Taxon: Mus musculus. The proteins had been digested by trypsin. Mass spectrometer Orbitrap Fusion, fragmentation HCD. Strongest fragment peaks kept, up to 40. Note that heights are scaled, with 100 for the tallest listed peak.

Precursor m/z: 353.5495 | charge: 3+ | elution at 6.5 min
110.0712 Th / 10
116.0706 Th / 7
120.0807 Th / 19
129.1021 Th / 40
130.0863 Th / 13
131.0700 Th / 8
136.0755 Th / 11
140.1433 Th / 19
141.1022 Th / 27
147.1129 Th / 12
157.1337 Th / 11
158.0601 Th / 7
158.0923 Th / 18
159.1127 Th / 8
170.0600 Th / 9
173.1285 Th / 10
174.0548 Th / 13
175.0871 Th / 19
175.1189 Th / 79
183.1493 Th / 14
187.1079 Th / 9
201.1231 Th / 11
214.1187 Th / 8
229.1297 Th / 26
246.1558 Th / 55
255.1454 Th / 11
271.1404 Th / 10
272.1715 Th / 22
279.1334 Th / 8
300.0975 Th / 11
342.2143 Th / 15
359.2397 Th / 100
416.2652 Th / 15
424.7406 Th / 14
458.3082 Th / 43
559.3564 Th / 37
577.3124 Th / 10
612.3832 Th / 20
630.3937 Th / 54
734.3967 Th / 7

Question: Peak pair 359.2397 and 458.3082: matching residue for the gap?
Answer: The difference is 99.0685, which corresponds to valine (V), residue mass 99.0684.

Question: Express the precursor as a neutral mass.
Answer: Mass (neutral) 1057.627 Da, computed as (m/z − 1.00728) × 3.

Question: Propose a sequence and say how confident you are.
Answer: VSK[GG]ATVLAR (confidence 0.99)

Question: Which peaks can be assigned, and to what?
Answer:
| m/z | ion |
|---|---|
| 175.1189 | y1 +R |
| 246.1558 | y2 +A |
| 359.2397 | y3 +L |
| 458.3082 | y4 +V |
| 559.3564 | y5 +T |
| 630.3937 | y6 +A |
| 187.1079 | b2 +VS |
| 158.0923 | y1-NH3 |
| 229.1297 | y2-NH3 |
| 342.2143 | y3-NH3 |
| 612.3832 | y6-H2O |
| 159.1127 | a2 |
| 173.1285 | int(TV-CO) |
| 201.1231 | int(TV) |

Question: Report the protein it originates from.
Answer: Acyl-CoA desaturase 3 (Scd3, Q99PL7), residues 339 to 347; it is shared, with other genes numbering 1.

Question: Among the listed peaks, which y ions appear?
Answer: y1, y2, y3, y4, y5 and y6.